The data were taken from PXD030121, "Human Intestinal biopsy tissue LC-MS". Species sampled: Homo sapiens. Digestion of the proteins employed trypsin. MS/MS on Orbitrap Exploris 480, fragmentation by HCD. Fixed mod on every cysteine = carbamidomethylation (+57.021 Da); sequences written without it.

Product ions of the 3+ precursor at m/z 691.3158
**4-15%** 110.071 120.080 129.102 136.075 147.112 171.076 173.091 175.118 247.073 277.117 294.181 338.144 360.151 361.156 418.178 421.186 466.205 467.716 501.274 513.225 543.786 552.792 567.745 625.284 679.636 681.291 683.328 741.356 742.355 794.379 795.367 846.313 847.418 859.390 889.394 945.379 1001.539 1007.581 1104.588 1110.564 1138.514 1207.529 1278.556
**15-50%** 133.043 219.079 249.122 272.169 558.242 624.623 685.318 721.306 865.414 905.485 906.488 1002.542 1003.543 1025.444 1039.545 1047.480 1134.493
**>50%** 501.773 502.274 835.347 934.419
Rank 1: EAHQQSLACIVNYHMDR (almost certain)
Molecular formula: C86H134N28O28S2; Theoretical neutral mass: 2070.9364 Da; Error: -5.2 ppm; Cleavages seen: 13 of 16; Taxon: Homo sapiens; Observed mass: 2070.926 Da
Identified fragments: 175.118 y1, 421.186 y3, 558.242 y4, 721.306 y5, 361.156 y5²⁺, 835.347 y6, 418.178 y6²⁺, 934.419 y7, 467.716 y7²⁺, 1207.529 y9, 1278.556 y10, 624.623 y15³⁺, 338.144 b3, 466.205 b4, 681.291 b6, 794.379 b7, 865.414 b8, 1025.444 b9, 513.225 b9²⁺, 795.367 y13-NH3²⁺, 859.390 y14-NH3²⁺, 173.091 a2, 685.318 precursor-H2O³⁺, 110.071 immonium H, 133.043 immonium C(cam), 136.075 immonium Y